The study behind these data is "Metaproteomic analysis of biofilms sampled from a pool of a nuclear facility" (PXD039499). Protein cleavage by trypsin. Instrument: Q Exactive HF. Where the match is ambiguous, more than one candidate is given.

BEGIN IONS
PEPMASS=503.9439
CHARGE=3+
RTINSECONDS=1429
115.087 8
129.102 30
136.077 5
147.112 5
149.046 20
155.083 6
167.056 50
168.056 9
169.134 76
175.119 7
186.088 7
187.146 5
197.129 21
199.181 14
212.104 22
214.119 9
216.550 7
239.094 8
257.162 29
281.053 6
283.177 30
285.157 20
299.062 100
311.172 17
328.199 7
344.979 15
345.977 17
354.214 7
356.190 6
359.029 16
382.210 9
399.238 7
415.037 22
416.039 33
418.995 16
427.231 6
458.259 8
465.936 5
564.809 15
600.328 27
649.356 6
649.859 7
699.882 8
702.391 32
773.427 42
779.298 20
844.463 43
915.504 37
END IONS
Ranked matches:
  GGPVAGGVAAAGDRLNK: very strong, 99%
Modifications: none
Chemical formula: C63H108N22O21
Mass error: +2.6 ppm
Bond coverage: 8 of 16
Fragment annotation:
129.102,y1-H2O
147.112,y1
186.088,int. AGG
212.104,b3
214.119,int. GGV
257.162,y4-NH3^2
283.177,a4
285.157,int. VAGG
311.172,b4
354.214,a5
382.210,b5
458.259,y9^2
564.809,y12^2
600.328,y13^2
649.859,y14^2
702.391,y6
773.427,y7
844.463,y8
915.504,y9